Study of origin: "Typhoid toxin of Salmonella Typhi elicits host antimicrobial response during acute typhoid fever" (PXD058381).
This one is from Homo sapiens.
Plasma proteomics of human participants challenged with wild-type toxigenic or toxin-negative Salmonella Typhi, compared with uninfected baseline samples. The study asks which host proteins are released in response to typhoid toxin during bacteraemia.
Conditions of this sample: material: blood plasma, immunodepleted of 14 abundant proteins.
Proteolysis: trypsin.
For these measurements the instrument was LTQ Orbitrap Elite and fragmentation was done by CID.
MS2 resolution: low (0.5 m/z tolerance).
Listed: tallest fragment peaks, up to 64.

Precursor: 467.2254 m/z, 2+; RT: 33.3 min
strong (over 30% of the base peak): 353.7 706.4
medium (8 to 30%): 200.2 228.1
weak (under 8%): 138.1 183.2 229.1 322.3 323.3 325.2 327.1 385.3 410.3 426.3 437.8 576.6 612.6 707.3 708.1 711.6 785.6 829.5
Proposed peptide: NLPN[Deamidated]GDFR
Certainty: strong, 90%
Modifications: deamidation on N4 | Formula: C40H60N12O14 | Precursor error: +1.1 ppm | Explained intensity: 88% | Bond coverage: 1 of 7
Fragment ions:
- 706.4: y6+
- 353.7: y6++
- 228.1: b2+
- 200.2: a2+
- 707.3: y6+ isotope